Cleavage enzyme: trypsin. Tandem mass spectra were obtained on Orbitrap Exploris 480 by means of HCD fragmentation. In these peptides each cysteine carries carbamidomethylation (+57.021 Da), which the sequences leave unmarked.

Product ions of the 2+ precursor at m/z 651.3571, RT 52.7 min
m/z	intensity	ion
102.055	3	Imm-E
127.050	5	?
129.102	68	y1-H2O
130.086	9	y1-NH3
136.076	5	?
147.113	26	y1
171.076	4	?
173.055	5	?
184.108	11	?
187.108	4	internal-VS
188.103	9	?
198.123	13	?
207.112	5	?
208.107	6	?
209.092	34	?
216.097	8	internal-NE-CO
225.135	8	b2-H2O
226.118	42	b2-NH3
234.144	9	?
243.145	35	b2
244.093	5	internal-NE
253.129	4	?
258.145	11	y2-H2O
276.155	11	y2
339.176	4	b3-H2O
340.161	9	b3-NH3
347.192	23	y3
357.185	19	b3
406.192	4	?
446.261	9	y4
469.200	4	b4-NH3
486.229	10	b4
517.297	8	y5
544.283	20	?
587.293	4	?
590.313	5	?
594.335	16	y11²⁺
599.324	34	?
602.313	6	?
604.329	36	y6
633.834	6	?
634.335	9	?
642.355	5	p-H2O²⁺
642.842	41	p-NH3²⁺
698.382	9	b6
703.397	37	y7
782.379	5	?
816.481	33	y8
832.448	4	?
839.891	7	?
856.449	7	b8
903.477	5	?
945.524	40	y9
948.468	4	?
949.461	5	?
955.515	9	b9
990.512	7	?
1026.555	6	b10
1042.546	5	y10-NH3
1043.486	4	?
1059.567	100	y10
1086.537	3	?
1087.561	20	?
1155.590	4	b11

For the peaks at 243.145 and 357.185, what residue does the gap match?
The step is 114.040; asparagine (N) has residue mass 114.043 and matches it.

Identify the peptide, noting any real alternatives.
NKNELVSAVAEK
Confidence: confident, 99%

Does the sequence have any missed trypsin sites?
Count: 1. Location: after K2.

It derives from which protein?
DNA-binding protein HRL18 (P0A3H3, Rhizobium leguminosarum), residues 2 to 13; the same sequence is also encoded elsewhere (other genes: 4).

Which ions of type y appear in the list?
y1, y2, y3, y4, y5, y6, y7, y8, y9, y10 and y11.